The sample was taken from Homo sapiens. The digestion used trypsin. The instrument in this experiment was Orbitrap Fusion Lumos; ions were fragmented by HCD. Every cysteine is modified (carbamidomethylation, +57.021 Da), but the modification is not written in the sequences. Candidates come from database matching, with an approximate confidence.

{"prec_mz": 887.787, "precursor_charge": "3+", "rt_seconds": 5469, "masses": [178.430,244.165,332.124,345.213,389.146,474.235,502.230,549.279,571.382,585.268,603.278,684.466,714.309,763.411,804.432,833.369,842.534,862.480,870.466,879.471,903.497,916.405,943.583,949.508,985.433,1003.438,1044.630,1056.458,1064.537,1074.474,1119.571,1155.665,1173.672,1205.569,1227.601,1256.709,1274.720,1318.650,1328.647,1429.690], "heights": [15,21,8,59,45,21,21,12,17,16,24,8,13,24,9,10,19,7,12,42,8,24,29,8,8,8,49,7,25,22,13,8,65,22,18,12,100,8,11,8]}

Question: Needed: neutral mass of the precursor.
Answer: It is 2660.339 Da, since (m/z − 1.00728) × 3 gives that value.

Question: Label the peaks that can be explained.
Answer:
m/z 1064.537: y9+
m/z 763.411: y6+
m/z 1227.601: y10+
m/z 1119.571: b10+
m/z 549.279: y4+
m/z 1328.647: y11+
m/z 804.432: b7+
m/z 903.497: b8+
m/z 949.508: y8+
m/z 1429.690: y12+
m/z 862.480: y7+

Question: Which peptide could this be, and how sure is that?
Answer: STKLTCLVTDLTTYDSVTISWTR, secure